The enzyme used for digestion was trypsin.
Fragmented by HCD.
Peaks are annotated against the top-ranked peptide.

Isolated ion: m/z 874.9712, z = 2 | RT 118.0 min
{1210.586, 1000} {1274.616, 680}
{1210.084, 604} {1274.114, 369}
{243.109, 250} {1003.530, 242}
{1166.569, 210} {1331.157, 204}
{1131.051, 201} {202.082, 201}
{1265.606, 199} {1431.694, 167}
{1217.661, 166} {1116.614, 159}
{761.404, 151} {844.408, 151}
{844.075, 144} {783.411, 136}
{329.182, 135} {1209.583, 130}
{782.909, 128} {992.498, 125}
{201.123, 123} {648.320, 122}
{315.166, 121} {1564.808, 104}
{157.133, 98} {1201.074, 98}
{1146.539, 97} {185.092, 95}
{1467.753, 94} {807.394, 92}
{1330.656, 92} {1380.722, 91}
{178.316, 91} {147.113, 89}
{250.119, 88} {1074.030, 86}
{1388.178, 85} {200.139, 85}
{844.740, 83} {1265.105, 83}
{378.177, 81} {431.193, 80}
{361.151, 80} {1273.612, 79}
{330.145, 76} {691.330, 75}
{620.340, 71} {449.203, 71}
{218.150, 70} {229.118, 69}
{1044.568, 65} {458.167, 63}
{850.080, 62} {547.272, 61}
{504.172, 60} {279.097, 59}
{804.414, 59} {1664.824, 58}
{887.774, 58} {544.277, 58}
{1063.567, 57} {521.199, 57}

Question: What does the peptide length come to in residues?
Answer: 16 residues long.

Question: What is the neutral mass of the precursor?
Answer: Applying (m/z − 1.00728) × 2 yields 1747.928 Da.

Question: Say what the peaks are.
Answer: 147.113: y1; 157.133: a2; 200.139: y2-H2O; 201.123: y2-NH3; 218.150: y2; 329.182: y3-H2O; 449.203: internal PSYT; 547.272: y5; 648.320: y6; 691.330: internal PSYTLE; 761.404: y7; 782.909: y14 2+; 783.411: y14 2+ isotope; 1003.530: y9; 1116.614: y10; 1217.661: y11; 1380.722: y12; 1467.753: y13; 1564.808: y14

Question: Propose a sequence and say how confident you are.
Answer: AIPSYTLEIITAEEAK
Probability: 0.99
Apparently also in the isolation window: AGNYDLSNLQSANYYRPSWTETWRPGFTAK (4+), giving 243.109: b3; 521.199: b5; 620.340: y6; 1063.567: y9